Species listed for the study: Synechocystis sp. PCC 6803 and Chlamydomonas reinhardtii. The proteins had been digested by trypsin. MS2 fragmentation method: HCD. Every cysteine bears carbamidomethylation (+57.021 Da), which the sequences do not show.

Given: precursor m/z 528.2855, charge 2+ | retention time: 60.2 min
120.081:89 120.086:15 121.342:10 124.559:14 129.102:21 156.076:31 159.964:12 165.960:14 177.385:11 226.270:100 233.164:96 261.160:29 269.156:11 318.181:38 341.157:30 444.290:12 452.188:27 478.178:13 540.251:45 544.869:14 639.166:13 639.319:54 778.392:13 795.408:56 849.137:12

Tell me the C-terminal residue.
It is histidine (H).

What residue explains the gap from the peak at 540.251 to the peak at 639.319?
The peaks are 99.068 apart, matching valine (V) with residue mass 99.068.

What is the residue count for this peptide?
It contains 10 residues.

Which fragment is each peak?
* 156.076 = y1
* 341.157 = y3
* 540.251 = y5
* 639.319 = y6
* 795.408 = y8
* 261.160 = b2
* 318.181 = b3
* 452.188 = y4-17
* 233.164 = a2
* 120.081 = imm. F

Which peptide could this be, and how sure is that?
LFGVVAQGQH (confidence 0.99)

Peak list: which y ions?
y1, y3, y5, y6 and y8.

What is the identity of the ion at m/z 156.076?
m/z 156.076 represents y1, namely the last residue (H), charge 1+.